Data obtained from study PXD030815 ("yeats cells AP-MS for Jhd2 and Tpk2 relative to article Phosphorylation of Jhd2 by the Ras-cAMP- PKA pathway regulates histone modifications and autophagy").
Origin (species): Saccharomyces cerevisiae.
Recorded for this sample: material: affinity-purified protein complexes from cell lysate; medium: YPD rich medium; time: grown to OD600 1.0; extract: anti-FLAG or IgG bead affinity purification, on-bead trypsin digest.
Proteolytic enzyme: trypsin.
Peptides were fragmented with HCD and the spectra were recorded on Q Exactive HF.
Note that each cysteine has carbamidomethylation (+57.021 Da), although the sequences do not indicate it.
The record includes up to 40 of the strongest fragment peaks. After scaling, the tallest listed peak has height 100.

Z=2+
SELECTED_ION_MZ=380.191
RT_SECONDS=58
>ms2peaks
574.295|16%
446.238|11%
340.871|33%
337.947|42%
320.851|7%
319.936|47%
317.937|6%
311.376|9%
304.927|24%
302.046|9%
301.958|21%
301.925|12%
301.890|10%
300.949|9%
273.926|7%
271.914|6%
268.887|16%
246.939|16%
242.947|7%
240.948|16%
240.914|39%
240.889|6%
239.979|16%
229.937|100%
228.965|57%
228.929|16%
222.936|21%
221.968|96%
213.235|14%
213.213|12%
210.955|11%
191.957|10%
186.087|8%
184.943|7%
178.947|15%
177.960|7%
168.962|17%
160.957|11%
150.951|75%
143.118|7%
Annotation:
* 186.087 = b2
* 446.238 = y4
* 574.295 = y5
Potential peptides:
1. GQQEAAR [fairly confident, 85%]
PTMs: none
Intensity explained: 4%
Cleavages seen: 2 of 6
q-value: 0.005
Protein: Phosphoglycerate mutase 1 (GPM1, P00950)
Residues: 32-38
Residues whose order the peaks leave open: G1-Q2, E4-R7